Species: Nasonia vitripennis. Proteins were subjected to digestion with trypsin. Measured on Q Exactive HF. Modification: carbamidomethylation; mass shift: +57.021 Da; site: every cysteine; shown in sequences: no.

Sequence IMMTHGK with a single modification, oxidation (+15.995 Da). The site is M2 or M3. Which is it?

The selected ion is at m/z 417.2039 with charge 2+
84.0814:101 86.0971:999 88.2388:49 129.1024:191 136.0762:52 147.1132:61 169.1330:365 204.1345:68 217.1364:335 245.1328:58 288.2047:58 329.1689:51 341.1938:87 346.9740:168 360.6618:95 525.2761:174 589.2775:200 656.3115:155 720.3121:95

The site turns out to be M3: IMM(ox)THGK. Judged by b2+ at 245.1328 and y5+ at 589.2775, the fit is to M3 and not to M2.

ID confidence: 99%
Annotated peaks:
| m/z | ion |
|---|---|
| 84.0814 | Imm-K-NH3 |
| 86.0971 | Imm-L/I |
| 129.1024 | y1-H2O+ |
| 147.1132 | y1+ |
| 204.1345 | y2+ |
| 217.1364 | a2+ |
| 245.1328 | b2+ |
| 341.1938 | y3+ |
| 360.6618 | y6++ |
| 525.2761 | y5-CH4SO+ |
| 589.2775 | y5+ |
| 720.3121 | y6+ |